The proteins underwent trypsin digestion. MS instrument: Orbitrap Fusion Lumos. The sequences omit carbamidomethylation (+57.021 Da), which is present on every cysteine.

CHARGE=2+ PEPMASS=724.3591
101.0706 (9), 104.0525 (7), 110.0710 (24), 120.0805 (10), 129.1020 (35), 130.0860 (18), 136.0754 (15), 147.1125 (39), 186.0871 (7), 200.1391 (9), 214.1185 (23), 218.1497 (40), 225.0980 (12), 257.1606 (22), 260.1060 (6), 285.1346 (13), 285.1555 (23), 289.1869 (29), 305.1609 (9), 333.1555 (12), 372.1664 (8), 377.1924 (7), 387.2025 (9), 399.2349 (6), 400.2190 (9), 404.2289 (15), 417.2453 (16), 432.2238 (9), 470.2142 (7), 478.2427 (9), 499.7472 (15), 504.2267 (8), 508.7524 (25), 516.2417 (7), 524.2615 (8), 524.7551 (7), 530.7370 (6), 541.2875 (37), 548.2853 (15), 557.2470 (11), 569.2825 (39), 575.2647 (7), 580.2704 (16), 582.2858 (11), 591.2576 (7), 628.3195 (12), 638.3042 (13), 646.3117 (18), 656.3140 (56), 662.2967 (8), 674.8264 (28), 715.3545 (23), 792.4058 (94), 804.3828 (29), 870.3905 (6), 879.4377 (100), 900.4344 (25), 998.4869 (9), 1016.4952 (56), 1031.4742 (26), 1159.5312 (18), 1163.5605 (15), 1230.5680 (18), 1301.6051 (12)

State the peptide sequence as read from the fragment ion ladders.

The precursor's neutral mass is 1446.704 Da, given m/z 724.3591 and charge 2+.

With water plus a proton (19.018) as the starting point, the y ladder from the C-terminus reads:
y1 147.1125: +128.0947 = K
y2 218.1497: +71.0372 = A
y3 289.1869: +71.0372 = A
y4 417.2453: +128.0584 = Q
y5 548.2853: +131.0400 = M
y7 792.4058: +244.1205 = a gap that may be F + P, or L/I + M (this step gives no order)
y8 879.4377: +87.0319 = S
y9 1016.4952: +137.0575 = H
y10 1163.5605: +147.0653 = F
Last y ion to MH+: 284.15 = a gap that may be Q + R (this step gives no order)

b ions read from the N-terminal end; the starting point is a proton (1.007):
b? 214.1185: +213.1112 = a gap that may be G + R, or N + V (this step gives no order)
b? 285.1555: +71.0370 = A
b? 432.2238: +147.0683 = F
b? 569.2825: +137.0587 = H
b? 656.3140: +87.0315 = S
b? 900.4344: +244.1204 = a gap that may be F + P, or L/I + M (this step gives no order)
b? 1031.4742: +131.0398 = M
b? 1159.5312: +128.0570 = Q
b? 1230.5680: +71.0368 = A
b? 1301.6051: +71.0371 = A
Gap between the last b ion and the whole peptide (MH+, less water): 128.10 = K

Putting the steps together: <gap 213.1112>AFHS<gap 244.1204>MQAAK. This is not a full sequence.

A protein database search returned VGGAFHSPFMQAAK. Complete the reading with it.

213.1112 Da is VGG, whose residues add up to 213.111.
244.1204 Da is PF, whose residues add up to 244.121.
The whole peptide comes to 1446.708 Da, against 1446.704 measured.

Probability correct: 99%
Peak identities: 147.1125: y1 | 218.1497: y2 | 289.1869: y3 | 417.2453: y4 | 548.2853: y5 | 792.4058: y7 | 879.4377: y8 | 1016.4952: y9 | 508.7524: y9++ | 1163.5605: y10 | 582.2858: y10++ | 646.3117: y12++ | 674.8264: y13++ | 214.1185: b3 | 285.1555: b4 | 432.2238: b5 | 569.2825: b6 | 656.3140: b7 | 900.4344: b9 | 1031.4742: b10 | 516.2417: b10++ | 1159.5312: b11 | 580.2704: b11++ | 1230.5680: b12 | 1301.6051: b13 | 130.0860: y1-NH3 | 200.1391: y2-H2O | 399.2349: y4-H2O | 400.2190: y4-NH3 | 998.4869: y9-H2O | 499.7472: y9-H2O++ | 638.3042: b7-H2O | 129.1020: a2 | 257.1606: a4 | 404.2289: a5 | 541.2875: a6 | 628.3195: a7 | 715.3545: precursor-H2O++ | 186.0871: int GGA | 225.0980: int HS | 260.1060: int MQ | 285.1346: int FH | 333.1555: int GGAF | 372.1664: int FHS | 504.2267: int PFMQ | 575.2647: int PFMQA | 101.0706: immonium Q | 104.0525: immonium M | 110.0710: immonium H | 120.0805: immonium F